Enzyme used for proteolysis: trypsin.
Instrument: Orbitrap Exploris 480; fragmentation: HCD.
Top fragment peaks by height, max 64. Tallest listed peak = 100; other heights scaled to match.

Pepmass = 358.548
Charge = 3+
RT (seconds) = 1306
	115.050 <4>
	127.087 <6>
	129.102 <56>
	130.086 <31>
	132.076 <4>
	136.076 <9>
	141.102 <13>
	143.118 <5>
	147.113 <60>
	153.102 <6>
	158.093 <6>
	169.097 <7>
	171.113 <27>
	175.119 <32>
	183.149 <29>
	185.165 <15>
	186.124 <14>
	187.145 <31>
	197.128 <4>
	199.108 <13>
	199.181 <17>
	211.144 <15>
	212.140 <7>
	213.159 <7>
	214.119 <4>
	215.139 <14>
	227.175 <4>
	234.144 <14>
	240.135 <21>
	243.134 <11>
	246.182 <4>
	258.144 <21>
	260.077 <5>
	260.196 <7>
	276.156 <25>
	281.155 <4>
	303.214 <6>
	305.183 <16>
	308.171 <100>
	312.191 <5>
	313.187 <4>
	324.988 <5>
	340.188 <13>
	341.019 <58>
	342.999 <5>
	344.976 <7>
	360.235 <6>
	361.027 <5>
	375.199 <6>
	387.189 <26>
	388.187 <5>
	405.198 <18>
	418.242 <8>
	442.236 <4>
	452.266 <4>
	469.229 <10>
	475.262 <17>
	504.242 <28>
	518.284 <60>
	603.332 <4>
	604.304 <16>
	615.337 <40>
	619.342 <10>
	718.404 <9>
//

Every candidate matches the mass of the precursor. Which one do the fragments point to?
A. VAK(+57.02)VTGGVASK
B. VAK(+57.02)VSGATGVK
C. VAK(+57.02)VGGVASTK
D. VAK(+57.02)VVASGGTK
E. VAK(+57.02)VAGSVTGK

Select A (VAK(+57.02)VTGGVASK). b and y ions that find a matching peak: 8 for A, 6 for B, 5 for C, 6 for D and 6 for E.

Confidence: very likely, 90%
Fragment matches:
m/z 147.113: y1+
m/z 234.144: y2+
m/z 305.183: y3+
m/z 518.284: y6+
m/z 619.342: y7+
m/z 718.404: y8+
m/z 452.266: y9++
m/z 171.113: b2+
m/z 129.102: y1-H2O+
m/z 130.086: y1-NH3+
m/z 153.102: b2-H2O+
m/z 143.118: a2+
m/z 214.119: int. GGV
m/z 240.135: int. VTG-H2O
m/z 258.144: int. VTG